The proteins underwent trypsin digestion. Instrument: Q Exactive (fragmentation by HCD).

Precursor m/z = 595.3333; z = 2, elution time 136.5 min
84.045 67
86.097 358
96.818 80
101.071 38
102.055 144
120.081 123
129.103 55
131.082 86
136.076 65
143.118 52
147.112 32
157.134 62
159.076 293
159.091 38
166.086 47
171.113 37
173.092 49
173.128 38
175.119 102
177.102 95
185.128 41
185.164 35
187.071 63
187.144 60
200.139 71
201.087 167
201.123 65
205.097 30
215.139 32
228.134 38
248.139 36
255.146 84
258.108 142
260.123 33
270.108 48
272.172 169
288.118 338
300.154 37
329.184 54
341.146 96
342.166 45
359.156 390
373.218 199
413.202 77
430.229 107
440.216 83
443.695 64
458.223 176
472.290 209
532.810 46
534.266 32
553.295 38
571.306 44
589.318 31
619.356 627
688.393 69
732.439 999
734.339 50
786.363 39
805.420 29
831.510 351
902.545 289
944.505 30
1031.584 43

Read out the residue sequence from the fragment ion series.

The precursor m/z of 595.3333 at charge 2+ translates to a neutral mass of 1188.652 Da.

From a start of water plus a proton (19.018), the y ions read from the C-terminal end:
y1 175.119: +156.101 = R
y2 272.172: +97.053 = P
y3 373.218: +101.046 = T
y4 472.290: +99.072 = V
y5 619.356: +147.066 = F
y6 732.439: +113.083 = L/I
y7 831.510: +99.071 = V
y8 902.545: +71.035 = A
y9 1031.584: +129.039 = E
The last y ion falls 158.08 short of MH+, which corresponds to perhaps A + S, or G + T (order unknown)

b ladder from the N-terminus, baseline proton = 1.007:
b2 159.076: +158.069 = perhaps A + S, or G + T (order unknown)
b3 288.118: +129.042 = E
b4 359.156: +71.038 = A
b5 458.223: +99.067 = V
b6 571.306: +113.083 = L/I

From these steps alone: (158.069 Da)EAVLFVTPR. Mass does not tell L from I, so L stands for either.

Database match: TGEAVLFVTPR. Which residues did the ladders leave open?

TG weighs 158.069, for the gap of 158.069.
Peptide mass: 1188.650 Da (calculated).

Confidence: confident
Fragment annotation:
175.119 y1
272.172 y2
373.218 y3
472.290 y4
619.356 y5
732.439 y6
831.510 y7
902.545 y8
1031.584 y9
159.076 b2
288.118 b3
359.156 b4
458.223 b5
571.306 b6
255.146 y2-NH3
270.108 b3-H2O
341.146 b4-H2O
440.216 b5-H2O
553.295 b6-H2O
131.082 a2
260.123 a3
430.229 a5
143.118 AV-CO internal
171.113 AV internal
173.092 EA-CO internal
173.128 VT-CO internal
187.071 GE internal
201.087 EA internal
201.123 VT internal
258.108 GEA internal
300.154 EAV internal
84.045 immonium E-H2O
86.097 immonium L/I
102.055 immonium E
120.081 immonium F